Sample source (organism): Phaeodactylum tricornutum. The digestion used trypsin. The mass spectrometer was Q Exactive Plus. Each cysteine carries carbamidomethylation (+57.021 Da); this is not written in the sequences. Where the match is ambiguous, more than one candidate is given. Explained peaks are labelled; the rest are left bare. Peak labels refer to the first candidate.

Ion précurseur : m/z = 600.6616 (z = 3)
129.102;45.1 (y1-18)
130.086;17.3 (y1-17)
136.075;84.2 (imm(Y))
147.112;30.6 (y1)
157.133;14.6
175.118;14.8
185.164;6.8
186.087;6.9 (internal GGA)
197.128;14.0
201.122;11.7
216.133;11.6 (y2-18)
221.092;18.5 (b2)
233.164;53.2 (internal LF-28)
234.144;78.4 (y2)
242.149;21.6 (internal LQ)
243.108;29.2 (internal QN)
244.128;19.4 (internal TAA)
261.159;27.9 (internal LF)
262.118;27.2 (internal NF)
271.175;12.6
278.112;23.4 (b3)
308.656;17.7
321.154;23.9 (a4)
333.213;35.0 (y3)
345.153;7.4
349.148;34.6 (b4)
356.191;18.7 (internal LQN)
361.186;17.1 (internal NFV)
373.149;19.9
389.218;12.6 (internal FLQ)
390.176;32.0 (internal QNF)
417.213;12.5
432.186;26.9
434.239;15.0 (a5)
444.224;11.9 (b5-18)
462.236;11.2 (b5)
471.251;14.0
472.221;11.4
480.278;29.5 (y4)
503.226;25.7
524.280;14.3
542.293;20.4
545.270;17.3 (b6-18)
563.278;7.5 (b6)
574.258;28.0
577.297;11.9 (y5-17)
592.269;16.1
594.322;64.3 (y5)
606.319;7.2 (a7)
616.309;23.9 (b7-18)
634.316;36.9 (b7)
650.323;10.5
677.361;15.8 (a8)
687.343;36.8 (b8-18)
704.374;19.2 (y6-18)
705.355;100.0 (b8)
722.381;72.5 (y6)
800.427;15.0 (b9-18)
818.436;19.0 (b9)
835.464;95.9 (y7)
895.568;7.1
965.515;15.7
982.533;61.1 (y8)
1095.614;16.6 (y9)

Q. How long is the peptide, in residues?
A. The peptide is 17 residues long.

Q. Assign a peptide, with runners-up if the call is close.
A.
1. YGGAITAALFLQNFVSK, probability 99%

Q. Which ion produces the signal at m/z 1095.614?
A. m/z 1095.614 corresponds to y9, i.e. the last 9 residues (LFLQNFVSK), charge 1+.

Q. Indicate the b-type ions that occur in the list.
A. b2, b3, b4, b5, b6, b7, b8 and b9.